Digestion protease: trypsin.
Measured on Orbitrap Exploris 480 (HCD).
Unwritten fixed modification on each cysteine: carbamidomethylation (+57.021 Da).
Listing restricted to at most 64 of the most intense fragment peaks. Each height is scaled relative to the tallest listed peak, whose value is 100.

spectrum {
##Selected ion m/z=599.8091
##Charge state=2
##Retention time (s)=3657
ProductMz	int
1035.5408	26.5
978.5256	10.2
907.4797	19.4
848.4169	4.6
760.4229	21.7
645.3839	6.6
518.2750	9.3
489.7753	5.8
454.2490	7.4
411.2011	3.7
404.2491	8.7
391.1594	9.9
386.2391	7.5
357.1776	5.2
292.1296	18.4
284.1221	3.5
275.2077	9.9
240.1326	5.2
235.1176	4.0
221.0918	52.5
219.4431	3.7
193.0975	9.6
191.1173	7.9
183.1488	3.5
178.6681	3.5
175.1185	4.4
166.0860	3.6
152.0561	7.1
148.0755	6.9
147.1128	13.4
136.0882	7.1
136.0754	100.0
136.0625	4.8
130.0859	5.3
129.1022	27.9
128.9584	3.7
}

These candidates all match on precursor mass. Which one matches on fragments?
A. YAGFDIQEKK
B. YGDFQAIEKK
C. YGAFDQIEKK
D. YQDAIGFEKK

(C)

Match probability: 0.99
What each peak is:
m/z 147.1128: y1
m/z 275.2077: y2
m/z 404.2491: y3
m/z 645.3839: y5
m/z 760.4229: y6
m/z 907.4797: y7
m/z 454.2490: y7²⁺
m/z 978.5256: y8
m/z 489.7753: y8²⁺
m/z 1035.5408: y9
m/z 518.2750: y9²⁺
m/z 221.0918: b2
m/z 292.1296: b3
m/z 129.1022: y1-H2O
m/z 130.0859: y1-NH3
m/z 386.2391: y3-H2O
m/z 193.0975: a2
m/z 357.1776: internal DQI
m/z 391.1594: internal FDQ
m/z 136.0754: immonium Y